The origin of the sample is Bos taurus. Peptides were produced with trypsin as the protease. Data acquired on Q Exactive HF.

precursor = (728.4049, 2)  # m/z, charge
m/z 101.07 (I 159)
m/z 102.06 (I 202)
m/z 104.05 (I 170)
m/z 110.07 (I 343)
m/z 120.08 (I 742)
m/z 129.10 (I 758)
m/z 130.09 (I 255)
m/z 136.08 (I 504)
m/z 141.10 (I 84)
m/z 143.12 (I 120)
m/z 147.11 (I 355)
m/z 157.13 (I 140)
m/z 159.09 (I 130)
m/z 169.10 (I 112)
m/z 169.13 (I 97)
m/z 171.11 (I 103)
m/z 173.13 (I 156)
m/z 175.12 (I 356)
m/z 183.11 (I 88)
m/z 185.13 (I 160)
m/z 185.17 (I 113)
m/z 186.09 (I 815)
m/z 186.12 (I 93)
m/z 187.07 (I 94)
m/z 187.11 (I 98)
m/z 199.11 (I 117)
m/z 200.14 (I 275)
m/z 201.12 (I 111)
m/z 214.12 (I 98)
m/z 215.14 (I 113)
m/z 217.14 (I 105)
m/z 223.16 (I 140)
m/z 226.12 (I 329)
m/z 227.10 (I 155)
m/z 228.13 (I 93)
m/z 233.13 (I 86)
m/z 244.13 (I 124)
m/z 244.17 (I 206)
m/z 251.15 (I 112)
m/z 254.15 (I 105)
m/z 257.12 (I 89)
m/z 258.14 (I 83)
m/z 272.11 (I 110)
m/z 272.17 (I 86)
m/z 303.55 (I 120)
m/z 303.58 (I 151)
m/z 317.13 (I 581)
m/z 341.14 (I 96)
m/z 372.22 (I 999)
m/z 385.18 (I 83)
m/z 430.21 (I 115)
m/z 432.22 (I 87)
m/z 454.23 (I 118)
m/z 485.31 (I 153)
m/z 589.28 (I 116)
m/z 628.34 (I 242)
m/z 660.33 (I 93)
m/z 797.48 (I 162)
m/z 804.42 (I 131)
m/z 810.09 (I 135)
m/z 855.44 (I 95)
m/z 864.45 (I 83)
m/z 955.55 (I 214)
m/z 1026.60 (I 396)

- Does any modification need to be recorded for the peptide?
  No, nothing to report.

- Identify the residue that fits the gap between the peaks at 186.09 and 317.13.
  Observed difference: 131.04. Matching residue: methionine (M). Residue mass: 131.04.

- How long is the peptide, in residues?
  It contains 14 residues.

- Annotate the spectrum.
  147.11	y1 +K
372.22	y3 +PQ
485.31	y4 +I
797.48	y7 +LAQ
955.55	y9 +SA
1026.60	y10 +A
186.09	b2 +AN
317.13	b3 +M
430.21	b4 +I
129.10	y1-H2O
130.09	y1-NH3
258.14	y2-NH3
101.07	immonium Q
104.05	immonium M

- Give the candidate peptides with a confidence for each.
  ANMIASALAQIPQK
Reliability: 99%

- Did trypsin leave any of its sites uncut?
  No missed cleavages.

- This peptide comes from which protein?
  UDP-glucuronosyltransferase (LOC100138004, E1BBB3), residues 323 to 336.

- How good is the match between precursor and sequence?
  The calculated m/z is 728.4030, so the error is +2.5 ppm.

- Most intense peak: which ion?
  What appears at m/z 372.22 is y3, namely the last 3 residues (PQK), charge 1+.